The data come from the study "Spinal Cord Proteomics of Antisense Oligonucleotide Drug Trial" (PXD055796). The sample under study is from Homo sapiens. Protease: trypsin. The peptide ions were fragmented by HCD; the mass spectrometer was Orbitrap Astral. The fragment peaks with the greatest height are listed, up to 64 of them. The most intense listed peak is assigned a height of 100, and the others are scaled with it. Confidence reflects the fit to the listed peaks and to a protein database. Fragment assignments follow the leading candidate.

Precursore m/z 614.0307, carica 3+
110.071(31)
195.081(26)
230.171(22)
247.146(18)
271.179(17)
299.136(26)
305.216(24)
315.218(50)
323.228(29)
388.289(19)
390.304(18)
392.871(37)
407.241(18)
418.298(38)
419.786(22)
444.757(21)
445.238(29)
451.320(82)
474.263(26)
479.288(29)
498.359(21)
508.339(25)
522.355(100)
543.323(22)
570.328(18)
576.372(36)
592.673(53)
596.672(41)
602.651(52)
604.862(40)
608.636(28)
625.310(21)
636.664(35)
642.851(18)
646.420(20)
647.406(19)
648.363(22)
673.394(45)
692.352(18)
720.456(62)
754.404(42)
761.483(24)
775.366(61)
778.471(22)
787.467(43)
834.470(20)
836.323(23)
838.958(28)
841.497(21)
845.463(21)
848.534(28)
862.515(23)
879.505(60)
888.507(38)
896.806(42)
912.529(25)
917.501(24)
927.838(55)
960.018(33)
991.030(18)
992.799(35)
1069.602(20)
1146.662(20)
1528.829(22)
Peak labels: 305.216 tag ion | 390.304 a1 | 418.298 b1 | 444.757 b6-17(2+) | 451.320 y1 | 522.355 y2 | 576.372 b3 | 647.406 b4 | 720.456 y4 | 787.467 b5-17 | 888.507 b6-17
First choice: [TMTpro]-LASAR[Deamidated]TTNPTAK[TMTpro]
Est. probability: 0.60
Other candidates: [TMTpro]-LASARTTN[Deamidated]PTAK[TMTpro], 0.25; anything else, 0.15
Same sequence; the site is what is uncertain.
Protein: Talin-1 (TLN1, Q9Y490); Precursor neutral mass: 1839.070 Da